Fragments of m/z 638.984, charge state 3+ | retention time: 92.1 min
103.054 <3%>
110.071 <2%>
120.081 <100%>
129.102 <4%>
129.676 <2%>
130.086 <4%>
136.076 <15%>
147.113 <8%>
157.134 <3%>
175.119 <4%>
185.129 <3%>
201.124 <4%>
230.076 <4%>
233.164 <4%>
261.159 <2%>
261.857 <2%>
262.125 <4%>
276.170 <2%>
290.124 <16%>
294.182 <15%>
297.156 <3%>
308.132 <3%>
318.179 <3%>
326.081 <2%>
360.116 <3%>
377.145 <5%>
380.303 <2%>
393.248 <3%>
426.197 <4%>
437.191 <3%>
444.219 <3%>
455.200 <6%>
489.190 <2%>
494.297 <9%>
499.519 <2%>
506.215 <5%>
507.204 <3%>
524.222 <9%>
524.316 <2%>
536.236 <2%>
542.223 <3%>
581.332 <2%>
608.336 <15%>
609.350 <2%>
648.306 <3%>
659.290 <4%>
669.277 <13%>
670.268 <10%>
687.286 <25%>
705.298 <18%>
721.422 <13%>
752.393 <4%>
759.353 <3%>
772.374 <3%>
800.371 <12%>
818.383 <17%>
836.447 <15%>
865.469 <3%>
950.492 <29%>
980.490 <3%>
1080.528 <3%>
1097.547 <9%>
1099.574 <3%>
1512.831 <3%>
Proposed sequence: [Acetyl]-QHFSYIFNDLNTVFK
Conf.: 90%
Chemical formula: C91H127N21O25; Share of listed intensity explained: 76%; Cleavages seen: 12 of 14; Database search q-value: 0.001; From protein: 2-oxoglutarate dehydrogenase, mitochondrial (Ogdh2, Q95T35); Neutral mass: 1913.930 Da
Interpreted peaks: 110.071 = imm(H), 120.081 = imm(F), 129.102 = y1-18, 130.086 = y1-17, 136.076 = imm(Y), 147.113 = y1, 201.124 = internal-TV, 230.076 = internal-ND, 233.164 = internal-IF-28, 261.159 = internal-IF, 276.170 = y2-18, 290.124 = b2-18, 294.182 = y2, 308.132 = b2, 377.145 = internal-FND, 393.248 = y3, 437.191 = b3-18, 455.200 = b3, 494.297 = y4, 524.222 = b4-18, 608.336 = y5, 687.286 = b5-18, 705.298 = b5, 721.422 = y6, 800.371 = b6-18, 818.383 = b6, 836.447 = y7, 950.492 = y8, 1080.528 = y9-17, 1097.547 = y9

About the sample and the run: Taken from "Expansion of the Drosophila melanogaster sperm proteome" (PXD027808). Sampled organism(s): Drosophila melanogaster. Conditions of this sample: strain: w1118; material: sperm from seminal vesicles; time: 7 days old; medium: cornmeal medium. The peptides come from proteins digested with trypsin. What were the spectra measured on? Q Exactive.